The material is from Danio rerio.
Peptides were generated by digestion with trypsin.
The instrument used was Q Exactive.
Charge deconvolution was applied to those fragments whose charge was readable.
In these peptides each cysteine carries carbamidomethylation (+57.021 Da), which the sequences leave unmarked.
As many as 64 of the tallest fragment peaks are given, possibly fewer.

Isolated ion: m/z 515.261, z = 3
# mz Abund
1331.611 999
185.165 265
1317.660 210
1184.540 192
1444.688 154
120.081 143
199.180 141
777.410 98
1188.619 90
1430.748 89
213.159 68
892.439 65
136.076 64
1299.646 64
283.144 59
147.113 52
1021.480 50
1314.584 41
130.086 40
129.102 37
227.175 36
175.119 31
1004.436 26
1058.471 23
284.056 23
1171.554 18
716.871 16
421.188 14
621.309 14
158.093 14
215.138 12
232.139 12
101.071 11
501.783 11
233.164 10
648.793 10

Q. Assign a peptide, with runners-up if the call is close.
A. VIFYEDRNFQGR (98%)

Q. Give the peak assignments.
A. 101.071 is imm. Q, 120.081 is imm. F, 136.076 is imm. Y, 158.093 is y1-NH3, 175.119 is y1, 185.165 is a2, 213.159 is b2, 232.139 is y2, 621.309 is y5, 777.410 is y6, 892.439 is y7, 1021.480 is y8, 1184.540 is y9, 1314.584 is y10-NH3, 1331.611 is y10, 1444.688 is y11